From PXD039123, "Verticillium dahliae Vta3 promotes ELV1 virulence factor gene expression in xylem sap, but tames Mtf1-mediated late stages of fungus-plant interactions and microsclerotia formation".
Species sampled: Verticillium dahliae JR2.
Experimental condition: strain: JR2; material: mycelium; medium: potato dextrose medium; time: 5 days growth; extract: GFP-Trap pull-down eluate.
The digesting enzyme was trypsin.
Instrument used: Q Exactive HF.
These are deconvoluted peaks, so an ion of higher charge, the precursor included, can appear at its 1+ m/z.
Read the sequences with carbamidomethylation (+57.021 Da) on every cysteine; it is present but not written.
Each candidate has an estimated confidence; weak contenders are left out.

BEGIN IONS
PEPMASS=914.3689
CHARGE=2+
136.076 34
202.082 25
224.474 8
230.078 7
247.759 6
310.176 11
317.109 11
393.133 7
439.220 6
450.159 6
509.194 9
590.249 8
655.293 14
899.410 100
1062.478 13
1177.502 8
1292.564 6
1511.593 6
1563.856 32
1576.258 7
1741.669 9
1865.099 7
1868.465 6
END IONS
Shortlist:
1. SNDGYNDYPFSEEYK: 99%
PTMs: none
Elemental formula: C81H106N18O31
Calculated monoisotopic mass: 1826.7271 Da
Precursor mass error: -2.1 ppm
Share of listed intensity explained: 70%
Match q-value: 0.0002
Neutral mass: 1826.723 Da
Matched peaks: 310.18 y2 | 439.22 y3 | 655.29 y5 | 899.41 y7 | 1062.48 y8 | 1177.50 y9 | 202.08 b2 | 317.11 b3 | 230.08 int. ND | 450.16 int. NDGY | 590.25 int. PFSEE | 136.08 Y immonium